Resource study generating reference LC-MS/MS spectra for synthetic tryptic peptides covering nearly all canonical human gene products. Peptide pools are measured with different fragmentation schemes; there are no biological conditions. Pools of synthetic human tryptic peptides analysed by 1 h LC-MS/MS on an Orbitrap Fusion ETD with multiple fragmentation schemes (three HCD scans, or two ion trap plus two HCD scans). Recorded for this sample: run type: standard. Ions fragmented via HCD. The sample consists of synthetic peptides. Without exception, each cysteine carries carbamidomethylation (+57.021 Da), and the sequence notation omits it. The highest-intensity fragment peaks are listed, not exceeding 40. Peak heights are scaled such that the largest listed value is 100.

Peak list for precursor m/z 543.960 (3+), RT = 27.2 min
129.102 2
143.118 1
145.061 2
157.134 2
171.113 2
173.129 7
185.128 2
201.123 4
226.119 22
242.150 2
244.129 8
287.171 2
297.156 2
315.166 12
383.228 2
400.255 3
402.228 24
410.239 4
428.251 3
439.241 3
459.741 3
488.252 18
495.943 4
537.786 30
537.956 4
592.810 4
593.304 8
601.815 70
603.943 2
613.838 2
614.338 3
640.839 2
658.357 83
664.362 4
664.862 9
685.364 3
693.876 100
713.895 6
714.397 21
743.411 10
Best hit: GSVALQVGDVRTSQGR (confident)
Mods: none | Monoisotopic mass: 1628.8594 Da | Cleavages seen: 8 of 15 | Observed mass: 1628.858 Da | Order not shown by the fragments: G1-S2, V10-R16
Peak labels: 402.23 = y7++, 459.74 = y8++ +D, 488.25 = y9++ +G, 537.79 = y10++ +V, 601.82 = y11++ +Q, 658.36 = y12++ +L, 693.88 = y13++ +A, 743.41 = y14++ +V, 495.94 = y14+++, 145.06 = b2 +GS, 244.13 = b3 +V, 315.17 = b4 +A, 428.25 = b5 +L, 592.81 = y11-H2O++, 593.30 = y11-NH3++, 685.36 = y13-NH3++, 226.12 = b3-H2O, 297.16 = b4-H2O, 410.24 = b5-H2O, 287.17 = a4, 400.26 = a5, 537.96 = parent-H2O+++, 143.12 = VA-CO internal, 157.13 = AL-CO internal, 171.11 = VA internal, 185.13 = AL internal, 242.15 = LQ internal